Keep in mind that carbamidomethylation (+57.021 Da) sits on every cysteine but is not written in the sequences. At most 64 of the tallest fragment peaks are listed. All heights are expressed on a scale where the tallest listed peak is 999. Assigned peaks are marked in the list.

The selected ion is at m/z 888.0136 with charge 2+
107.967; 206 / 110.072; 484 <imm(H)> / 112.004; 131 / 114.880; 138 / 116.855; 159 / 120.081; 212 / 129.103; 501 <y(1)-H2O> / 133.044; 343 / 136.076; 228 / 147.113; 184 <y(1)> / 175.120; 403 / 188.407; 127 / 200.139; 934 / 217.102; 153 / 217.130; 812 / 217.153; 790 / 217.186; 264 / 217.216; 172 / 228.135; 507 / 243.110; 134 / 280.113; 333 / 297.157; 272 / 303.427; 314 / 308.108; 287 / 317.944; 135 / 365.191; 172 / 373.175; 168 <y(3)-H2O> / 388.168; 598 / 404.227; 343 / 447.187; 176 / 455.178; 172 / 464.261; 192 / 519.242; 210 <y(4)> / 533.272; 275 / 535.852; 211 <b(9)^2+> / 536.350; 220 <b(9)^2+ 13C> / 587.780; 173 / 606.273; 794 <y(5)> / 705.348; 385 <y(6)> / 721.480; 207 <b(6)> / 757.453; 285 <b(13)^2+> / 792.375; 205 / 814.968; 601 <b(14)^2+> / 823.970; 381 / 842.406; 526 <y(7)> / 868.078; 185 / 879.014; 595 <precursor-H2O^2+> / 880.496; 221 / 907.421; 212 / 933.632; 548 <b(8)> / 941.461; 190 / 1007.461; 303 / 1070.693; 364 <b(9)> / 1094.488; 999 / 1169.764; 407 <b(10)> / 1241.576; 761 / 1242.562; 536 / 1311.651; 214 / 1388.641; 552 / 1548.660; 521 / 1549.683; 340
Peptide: RPLILQLVHVSQEDK
Reliability: high, 99%
Chemical formula: C79H135N23O23; Share of listed intensity explained: 31%; Bond coverage: 7 of 14; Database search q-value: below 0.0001; Protein: Dynamin-1-like protein (DNM1L, O00429); Protein positions: 61-75; Neutral mass: 1774.013 Da

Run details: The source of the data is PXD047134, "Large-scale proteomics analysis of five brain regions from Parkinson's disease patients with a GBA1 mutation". The sample material stems from Homo sapiens. Sample details: material: brain tissue; clinical group: idiopathic Parkinson's disease. The proteins were cleaved with trypsin. Instrument: Q Exactive HF (fragmentation by HCD).